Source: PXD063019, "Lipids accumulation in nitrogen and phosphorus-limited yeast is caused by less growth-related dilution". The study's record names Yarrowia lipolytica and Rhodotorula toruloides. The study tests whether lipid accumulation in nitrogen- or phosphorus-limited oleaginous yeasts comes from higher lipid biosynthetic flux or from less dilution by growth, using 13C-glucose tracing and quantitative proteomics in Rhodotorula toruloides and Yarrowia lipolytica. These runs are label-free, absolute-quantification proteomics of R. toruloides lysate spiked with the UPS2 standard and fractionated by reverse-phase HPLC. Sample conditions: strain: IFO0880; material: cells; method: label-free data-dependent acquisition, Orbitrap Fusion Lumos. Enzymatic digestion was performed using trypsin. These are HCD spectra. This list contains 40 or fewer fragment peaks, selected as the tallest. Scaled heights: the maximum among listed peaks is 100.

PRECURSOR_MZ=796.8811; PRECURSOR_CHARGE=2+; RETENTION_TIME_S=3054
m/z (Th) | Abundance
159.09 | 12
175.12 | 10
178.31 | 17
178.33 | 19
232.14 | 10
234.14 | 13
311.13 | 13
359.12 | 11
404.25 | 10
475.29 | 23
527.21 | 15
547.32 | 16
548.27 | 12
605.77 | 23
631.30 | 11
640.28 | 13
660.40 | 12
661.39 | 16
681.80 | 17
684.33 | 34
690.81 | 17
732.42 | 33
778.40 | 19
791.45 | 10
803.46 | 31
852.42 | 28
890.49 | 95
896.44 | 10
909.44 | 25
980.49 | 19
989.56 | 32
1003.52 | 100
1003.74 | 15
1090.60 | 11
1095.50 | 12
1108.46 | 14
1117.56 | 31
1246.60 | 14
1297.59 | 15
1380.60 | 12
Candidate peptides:
  ATSSENPDMILTASR (0.99)
Elemental formula: C64H109N19O26S
Precursor error: -2.2 ppm
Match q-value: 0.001
Neutral mass: 1591.748 Da
Peptide ends: one end was not made by the enzyme
Fragment annotation: 175.12 is y1 | 547.32 is y5 | 660.40 is y6 | 791.45 is y7 | 1003.52 is y9 | 1117.56 is y10 | 1246.60 is y11